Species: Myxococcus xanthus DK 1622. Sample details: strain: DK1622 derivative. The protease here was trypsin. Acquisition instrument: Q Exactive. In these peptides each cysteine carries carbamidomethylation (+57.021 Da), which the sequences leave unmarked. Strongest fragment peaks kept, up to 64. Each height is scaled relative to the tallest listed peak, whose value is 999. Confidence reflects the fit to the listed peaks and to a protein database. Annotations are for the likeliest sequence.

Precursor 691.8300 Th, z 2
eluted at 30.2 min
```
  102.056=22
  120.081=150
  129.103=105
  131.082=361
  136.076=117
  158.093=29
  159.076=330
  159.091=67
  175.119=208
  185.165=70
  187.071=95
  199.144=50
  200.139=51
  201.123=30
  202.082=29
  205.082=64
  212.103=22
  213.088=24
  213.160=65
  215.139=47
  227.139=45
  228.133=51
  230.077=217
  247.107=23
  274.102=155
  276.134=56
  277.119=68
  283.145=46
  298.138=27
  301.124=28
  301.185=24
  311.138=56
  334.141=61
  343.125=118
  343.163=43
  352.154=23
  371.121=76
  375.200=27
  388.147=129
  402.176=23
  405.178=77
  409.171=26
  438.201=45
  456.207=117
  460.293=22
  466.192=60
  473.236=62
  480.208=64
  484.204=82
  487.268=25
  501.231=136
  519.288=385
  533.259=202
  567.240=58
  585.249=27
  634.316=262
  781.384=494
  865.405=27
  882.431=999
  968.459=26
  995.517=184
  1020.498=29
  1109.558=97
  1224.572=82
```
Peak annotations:
y1 +R: 175.119
y5: 519.288
y6 +D: 634.316
y7 +F: 781.384
y8 +T: 882.431
y9 +L: 995.517
y10 +N: 1109.558
b2 +SA: 159.076
b3 +D: 274.102
b4 +N: 388.147
b5 +L: 501.231
y1-NH3: 158.093
y8-NH3: 865.405
b4-NH3: 371.121
b5-NH3: 484.204
b6-NH3: 585.249
a2: 131.082
a5: 473.236
internal AD: 187.071
internal NL-CO: 200.139
internal SI: 201.123
internal DN-CO: 202.082
internal LT: 215.139
internal NL: 228.133
internal DN: 230.077
internal DNL: 343.163
Imm-F: 120.081
Ranked matches:
1. SADNLTFDGSSIR	secure
Modifications: none | Share of listed intensity explained: 70% | Backbone bonds with an ion: 8 of 12 | From protein: Glutamine synthetase (glnA, Q1DDV0) | Residues: 78-90 | Order taken from the database: S1-A2, G9-I12